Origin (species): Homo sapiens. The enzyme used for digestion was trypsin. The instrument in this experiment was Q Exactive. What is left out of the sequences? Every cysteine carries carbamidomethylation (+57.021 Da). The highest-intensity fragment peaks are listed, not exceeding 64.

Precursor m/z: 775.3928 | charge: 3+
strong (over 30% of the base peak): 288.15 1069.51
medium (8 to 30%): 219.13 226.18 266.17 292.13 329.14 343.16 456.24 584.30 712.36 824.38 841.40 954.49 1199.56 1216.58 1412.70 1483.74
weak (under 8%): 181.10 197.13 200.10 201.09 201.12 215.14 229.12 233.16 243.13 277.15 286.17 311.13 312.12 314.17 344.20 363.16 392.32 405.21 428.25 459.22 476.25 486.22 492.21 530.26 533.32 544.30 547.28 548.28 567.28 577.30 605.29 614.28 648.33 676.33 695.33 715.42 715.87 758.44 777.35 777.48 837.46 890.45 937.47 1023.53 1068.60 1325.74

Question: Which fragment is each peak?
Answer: 219.13 y2, 229.12 b2, 343.16 b3, 456.24 b4, 584.30 b5, 712.36 b6, 841.40 b7, 954.49 b8, 1069.51 b9, 1216.58 b10, 567.28 b5-NH3, 695.33 b6-NH3, 824.38 b7-NH3, 1199.56 b10-NH3, 1412.70 b12-H2O, 201.12 a2, 428.25 a4, 197.13 internal-LT-H2O, 200.10 internal-QA, 201.09 internal-AE, 215.14 internal-LT, 243.13 internal-EI, 277.15 internal-LY, 286.17 internal-LTA, 292.13 internal-YQ, 311.13 internal-QAE-H2O, 314.17 internal-AEL, 329.14 internal-QAE, 405.21 internal-LYQ, 476.25 internal-ALYQ, 486.22 internal-QEID, 492.21 internal-YQAE

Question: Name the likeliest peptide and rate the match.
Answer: LDNLQQEIDFLTALYQAELS 0.99

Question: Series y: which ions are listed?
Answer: y2.